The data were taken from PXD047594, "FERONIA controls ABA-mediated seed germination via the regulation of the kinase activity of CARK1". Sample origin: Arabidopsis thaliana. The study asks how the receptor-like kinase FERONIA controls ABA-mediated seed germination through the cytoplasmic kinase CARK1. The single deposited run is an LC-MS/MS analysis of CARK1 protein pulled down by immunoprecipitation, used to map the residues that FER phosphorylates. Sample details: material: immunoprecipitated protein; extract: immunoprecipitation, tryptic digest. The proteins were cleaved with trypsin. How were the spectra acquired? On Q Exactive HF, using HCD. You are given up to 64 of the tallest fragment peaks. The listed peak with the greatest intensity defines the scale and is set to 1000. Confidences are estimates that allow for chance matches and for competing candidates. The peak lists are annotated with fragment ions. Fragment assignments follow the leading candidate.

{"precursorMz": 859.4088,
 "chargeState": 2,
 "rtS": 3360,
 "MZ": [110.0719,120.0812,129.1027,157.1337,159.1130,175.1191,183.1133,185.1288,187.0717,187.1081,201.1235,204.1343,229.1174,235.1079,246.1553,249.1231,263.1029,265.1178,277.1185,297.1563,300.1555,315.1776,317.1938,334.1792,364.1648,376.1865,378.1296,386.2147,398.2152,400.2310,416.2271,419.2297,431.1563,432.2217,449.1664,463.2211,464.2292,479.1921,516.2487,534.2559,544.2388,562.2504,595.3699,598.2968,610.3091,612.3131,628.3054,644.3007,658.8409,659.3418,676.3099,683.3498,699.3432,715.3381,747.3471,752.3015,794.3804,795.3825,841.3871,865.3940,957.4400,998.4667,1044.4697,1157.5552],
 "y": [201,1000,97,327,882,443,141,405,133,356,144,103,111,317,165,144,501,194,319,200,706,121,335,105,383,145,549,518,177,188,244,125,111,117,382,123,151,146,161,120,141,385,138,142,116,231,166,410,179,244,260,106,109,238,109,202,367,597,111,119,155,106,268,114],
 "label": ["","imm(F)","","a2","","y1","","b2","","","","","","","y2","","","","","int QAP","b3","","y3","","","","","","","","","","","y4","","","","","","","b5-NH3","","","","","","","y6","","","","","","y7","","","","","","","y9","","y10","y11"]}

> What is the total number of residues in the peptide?
Length: 16 residues.

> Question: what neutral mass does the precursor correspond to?
A neutral mass of 1716.803 Da follows from (m/z − 1.00728) × 2.

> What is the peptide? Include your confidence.
IADFNLSNQAPDN[Deamidated]AAR (confidence 0.99)

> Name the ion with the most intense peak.
Ion imm(F) is the peak at m/z 120.0812: the immonium ion of phenylalanine.